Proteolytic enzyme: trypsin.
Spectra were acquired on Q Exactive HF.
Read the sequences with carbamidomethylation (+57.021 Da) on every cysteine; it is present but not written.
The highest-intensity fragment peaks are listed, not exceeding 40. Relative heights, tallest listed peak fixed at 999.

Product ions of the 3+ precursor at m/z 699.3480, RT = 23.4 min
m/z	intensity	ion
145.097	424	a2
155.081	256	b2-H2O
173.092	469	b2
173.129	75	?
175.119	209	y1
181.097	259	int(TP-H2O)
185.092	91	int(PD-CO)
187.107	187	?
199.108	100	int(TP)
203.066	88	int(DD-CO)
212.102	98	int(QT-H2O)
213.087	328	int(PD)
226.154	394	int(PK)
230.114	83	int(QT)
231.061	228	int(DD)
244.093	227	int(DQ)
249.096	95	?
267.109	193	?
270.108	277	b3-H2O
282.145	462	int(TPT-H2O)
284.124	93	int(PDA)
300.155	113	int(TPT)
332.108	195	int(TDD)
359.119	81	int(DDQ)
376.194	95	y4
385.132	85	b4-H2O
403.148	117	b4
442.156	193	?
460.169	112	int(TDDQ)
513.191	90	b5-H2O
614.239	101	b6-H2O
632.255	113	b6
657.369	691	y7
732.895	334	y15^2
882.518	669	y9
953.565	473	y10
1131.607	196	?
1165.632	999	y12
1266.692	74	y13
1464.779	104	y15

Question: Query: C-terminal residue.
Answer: Arginine, i.e. R.

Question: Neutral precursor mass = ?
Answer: 2095.022 Da, calculated as (m/z − 1.00728) × 3.

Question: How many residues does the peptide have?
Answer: 21 residues long.

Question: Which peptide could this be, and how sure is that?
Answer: ATDDQTPTTPDAPKPALGGSR
Est. probability: 99%

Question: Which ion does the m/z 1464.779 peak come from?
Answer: The peak at m/z 1464.779 is y15: the last 15 residues (PTTPDAPKPALGGSR), charge 1+.